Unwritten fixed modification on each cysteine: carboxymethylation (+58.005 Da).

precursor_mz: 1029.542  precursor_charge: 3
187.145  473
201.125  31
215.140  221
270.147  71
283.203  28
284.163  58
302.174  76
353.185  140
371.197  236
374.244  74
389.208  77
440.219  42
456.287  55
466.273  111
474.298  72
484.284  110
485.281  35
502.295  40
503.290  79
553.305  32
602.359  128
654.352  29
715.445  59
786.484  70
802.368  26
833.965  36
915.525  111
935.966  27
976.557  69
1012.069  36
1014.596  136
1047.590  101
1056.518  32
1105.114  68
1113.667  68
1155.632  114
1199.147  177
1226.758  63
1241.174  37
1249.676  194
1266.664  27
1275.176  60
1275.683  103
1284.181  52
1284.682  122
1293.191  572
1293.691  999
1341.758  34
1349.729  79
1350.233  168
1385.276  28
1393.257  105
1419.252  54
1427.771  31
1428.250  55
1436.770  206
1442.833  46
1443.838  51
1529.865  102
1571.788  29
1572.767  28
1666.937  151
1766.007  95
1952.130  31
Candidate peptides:
#1 TLSSISTSTDAASVVHSTDLVVEAIVENLK | 99%
Modifications: none; Elemental formula: C132H224N34O50; Measured neutral mass: 3085.604 Da
Fragment annotation: a2 at 187.145, internal-LS at 201.125, b2 at 215.140, b3-18 at 284.163, b3 at 302.174, b4-18 at 371.197, y3 at 374.244, b4 at 389.208, a5 at 474.298, b5-18 at 484.284, y4-18 at 485.281, b5 at 502.295, y4 at 503.290, y5 at 602.359, y6 at 715.445, y7 at 786.484, y15^2 at 833.965, y8 at 915.525, y18^2 at 976.557, y19^2 at 1012.069, y9 at 1014.596, y20^2 at 1047.590, y21^2 at 1105.114, y10 at 1113.667, y22^2 at 1155.632, y23^2 at 1199.147, y11 at 1226.758, y24^2 at 1249.676, y25-18^2 at 1284.181, y25-17^2 at 1284.682, y25^2 at 1293.191, y25^2+i at 1293.691, y26^2 at 1349.729, y26^2+i at 1350.233, y27^2 at 1393.257, y28-18^2 at 1427.771, y28-17^2 at 1428.250, y28^2 at 1436.770, y13 at 1442.833, y13+i at 1443.838, y14 at 1529.865, y15 at 1666.937, y16 at 1766.007

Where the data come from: Biological source: Sus scrofa. Sample conditions: material: vocal fold; treatment: decellularized. The enzyme used for digestion was trypsin. The experiment used Orbitrap Fusion as its mass spectrometer.